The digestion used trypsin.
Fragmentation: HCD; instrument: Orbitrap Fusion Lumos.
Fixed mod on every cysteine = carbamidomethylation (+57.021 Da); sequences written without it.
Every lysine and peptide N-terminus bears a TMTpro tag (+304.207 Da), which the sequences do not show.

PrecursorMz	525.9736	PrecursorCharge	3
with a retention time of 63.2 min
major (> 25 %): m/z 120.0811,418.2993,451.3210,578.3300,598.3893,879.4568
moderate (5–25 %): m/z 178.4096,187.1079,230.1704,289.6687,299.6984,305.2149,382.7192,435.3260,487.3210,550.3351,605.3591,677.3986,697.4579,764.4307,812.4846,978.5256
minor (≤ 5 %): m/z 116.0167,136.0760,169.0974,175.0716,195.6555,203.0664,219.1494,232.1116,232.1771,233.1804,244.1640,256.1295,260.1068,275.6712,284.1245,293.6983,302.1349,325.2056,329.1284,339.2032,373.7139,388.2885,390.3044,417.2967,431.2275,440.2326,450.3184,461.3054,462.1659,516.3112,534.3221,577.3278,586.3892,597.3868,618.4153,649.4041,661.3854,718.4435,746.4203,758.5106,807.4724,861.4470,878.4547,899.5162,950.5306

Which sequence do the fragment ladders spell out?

Precursor: m/z 525.9736; charge: 3+; neutral mass: 1574.899 Da.

The y-ion series, read from the C-terminus, with a start of 19.018 (water plus a proton):
y1 451.3210: +432.3032 = K(+304.21)
y2 598.3893: +147.0683 = F
y3 697.4579: +99.0686 = V
y4 812.4846: +115.0267 = D
y5 899.5162: +87.0316 = S
The last y ion falls 676.39 short of MH+, which corresponds to an unassigned stretch

b ladder as read from the N-terminus, with a proton (1.007) as the base:
b1 418.2993: +417.2920 = L/I with the terminal +304.21
b2 578.3300: +160.0307 = C(+57.02)
b3 677.3986: +99.0686 = V
b4 764.4307: +87.0321 = S
b5 879.4568: +115.0261 = D
b6 978.5256: +99.0688 = V
Last b ion to whole peptide (MH+, less water): 579.37 = a gap that fits F + K(+304.21) (order open)

LCVSDVFK, calculated mass 1574.899 Da, is the peptide that was matched. The mass differences alone cannot distinguish L from I.

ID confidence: firm
Explained peaks: 598.39 (y(2)+); 879.46 (b(5)+); 451.32 (y(1)+); 578.33 (b(2)+); 418.30 (b(1)+); 120.08 (Imm-F); 677.40 (b(3)+); 697.46 (y(3)+); 978.53 (b(6)+); 187.11 (int. VS); 764.43 (b(4)+); 305.21 (tag ion); 812.48 (y(4)+); 299.70 (y(2)++); 550.34 (a(2)+); 649.40 (a(3)+); 899.52 (y(5)+); 861.45 (b(5)-H2O+); 203.07 (int. SD); 390.30 (a(1)+); 284.12 (int. VSD-H2O); 746.42 (b(4)-H2O+); 302.13 (int. VSD); 950.53 (a(6)+); 169.10 (int. VS-H2O); 232.11 (int. CV-CO); 260.11 (int. CV); 462.17 (int. CVSD); 175.07 (int. SD-CO)